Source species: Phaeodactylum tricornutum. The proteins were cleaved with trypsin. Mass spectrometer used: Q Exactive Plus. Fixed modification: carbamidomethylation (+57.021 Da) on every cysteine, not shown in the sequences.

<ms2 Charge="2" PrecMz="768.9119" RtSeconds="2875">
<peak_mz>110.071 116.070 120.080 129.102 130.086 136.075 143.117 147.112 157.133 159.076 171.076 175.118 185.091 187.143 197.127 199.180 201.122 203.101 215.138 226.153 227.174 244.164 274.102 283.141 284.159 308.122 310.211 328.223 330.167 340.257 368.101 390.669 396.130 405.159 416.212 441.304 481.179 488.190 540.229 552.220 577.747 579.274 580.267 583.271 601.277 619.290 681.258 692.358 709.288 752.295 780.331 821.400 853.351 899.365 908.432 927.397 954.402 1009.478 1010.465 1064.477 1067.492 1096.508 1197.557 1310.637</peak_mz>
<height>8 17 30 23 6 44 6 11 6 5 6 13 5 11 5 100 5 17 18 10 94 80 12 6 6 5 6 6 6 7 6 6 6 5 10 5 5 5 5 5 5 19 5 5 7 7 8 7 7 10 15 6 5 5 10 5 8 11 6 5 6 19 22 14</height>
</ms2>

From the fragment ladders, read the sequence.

Precursor: m/z 768.9119; charge: 2+; neutral mass: 1535.809 Da.

y ladder (C-terminus first), start = water + proton (19.018):
y1 147.112: +128.094 = K
y2 244.164: +97.052 = P
y4 416.212: +172.048 = a gap that may be D + G (this step gives no order)
y5 579.274: +163.062 = Y
y6 692.358: +113.084 = L/I
y7 821.400: +129.042 = E
y8 908.432: +87.032 = S
y9 1009.478: +101.046 = T
y10 1096.508: +87.030 = S
y11 1197.557: +101.049 = T
y12 1310.637: +113.080 = L/I
Whole peptide (MH+) minus the last y ion: 226.18 = a gap consistent with L/I + L/I

b ladder as read from the N-terminus, with a proton (1.007) as the base:
b2 227.174: +226.167 = a gap consistent with L/I + L/I
b3 340.257: +113.083 = L/I
b4 441.304: +101.047 = T

What the steps support is <gap 226.167>LTSTSELY<gap 172.048>PK; they leave the rest open. L stands for leucine or isoleucine, which have the same mass.

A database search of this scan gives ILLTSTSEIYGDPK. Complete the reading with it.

Gap 226.167 -> IL (226.168)
Gap 172.048 -> GD (172.048)
Whole peptide: calculated 1535.808 Da, measured 1535.809.

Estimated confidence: very strong, 99%
Peak assignments: y1-18 at 129.102, y1-17 at 130.086, Y immonium at 136.075, y1 at 147.112, int. LT-28 at 187.143, int. LT-18 at 197.127, a2 at 199.180, int. LT at 215.138, y2-18 at 226.153, b2 at 227.174, y2 at 244.164, int. LLT-18 at 310.211, int. LLT at 328.223, int. SEI at 330.167, b3 at 340.257, int. STSE at 405.159, y4 at 416.212, b4 at 441.304, y5 at 579.274, y6 at 692.358, y7 at 821.400, y8 at 908.432, y9 at 1009.478, y10 at 1096.508, y11 at 1197.557, y12 at 1310.637